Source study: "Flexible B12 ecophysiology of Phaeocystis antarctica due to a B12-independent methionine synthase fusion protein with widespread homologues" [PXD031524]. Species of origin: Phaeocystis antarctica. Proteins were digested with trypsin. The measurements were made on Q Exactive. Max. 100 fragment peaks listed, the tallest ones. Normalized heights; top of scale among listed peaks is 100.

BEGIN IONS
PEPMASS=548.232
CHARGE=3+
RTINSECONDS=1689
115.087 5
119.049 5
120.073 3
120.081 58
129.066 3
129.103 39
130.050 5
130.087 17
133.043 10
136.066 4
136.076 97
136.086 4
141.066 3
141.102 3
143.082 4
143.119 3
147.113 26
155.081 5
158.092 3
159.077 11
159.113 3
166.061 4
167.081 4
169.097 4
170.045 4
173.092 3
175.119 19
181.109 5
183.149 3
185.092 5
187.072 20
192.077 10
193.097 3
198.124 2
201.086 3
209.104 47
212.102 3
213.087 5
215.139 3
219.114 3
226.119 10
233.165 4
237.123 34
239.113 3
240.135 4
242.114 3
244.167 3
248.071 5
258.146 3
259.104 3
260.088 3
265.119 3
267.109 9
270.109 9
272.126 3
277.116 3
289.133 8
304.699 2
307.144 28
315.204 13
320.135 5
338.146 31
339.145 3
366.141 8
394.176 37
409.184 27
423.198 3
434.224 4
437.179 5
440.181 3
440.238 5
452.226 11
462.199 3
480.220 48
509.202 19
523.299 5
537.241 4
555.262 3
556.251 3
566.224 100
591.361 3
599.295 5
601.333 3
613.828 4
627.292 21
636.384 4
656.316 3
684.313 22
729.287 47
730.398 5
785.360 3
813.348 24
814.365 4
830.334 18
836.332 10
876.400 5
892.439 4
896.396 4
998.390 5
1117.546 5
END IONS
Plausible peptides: {"AHEAAFGETYGDSC(cam)K": "firm"}
Elemental formula: C69H99N19O26S
Calculated monoisotopic mass: 1641.6729 Da
Bonds covered: 13 of 14
Protein: Uncharacterized protein (PANT1444_LOCUS19509, A0A7S0I1X1)
Taxon: Phaeocystis antarctica
Residues the ladder does not order: A1-H2
Matched peaks:
y1 +K	147.113
y2 +C(cam)	307.144
y3 +S	394.176
y4 +D	509.202
y5 +G	566.224
y6 +Y	729.287
y7 +T	830.334
b2 +AH	209.104
b3 +E	338.146
b4 +A	409.184
b5 +A	480.220
b6 +F	627.292
b7 +G	684.313
b8 +E	813.348
y1-H2O	129.103
y1-NH3	130.087
y2-H2O	289.133
y9-H2O	998.390
b3-H2O	320.135
b9-H2O	896.396
a2	181.109
a5	452.226
a6	599.295
a7	656.316
a8	785.360
internal-AA-CO	115.087
internal-AA	143.082
internal-GE-CO	159.077
internal-EA-CO	173.092
internal-GE	187.072
internal-EA	201.086
internal-AF	219.114
internal-TY-CO	237.123
internal-HE-CO	239.113
internal-SC(cam)	248.071
internal-GDS	260.088
internal-TY	265.119
internal-HE	267.109
internal-EAA	272.126
Imm-F	120.081
Imm-C(cam)	133.043
Imm-Y	136.076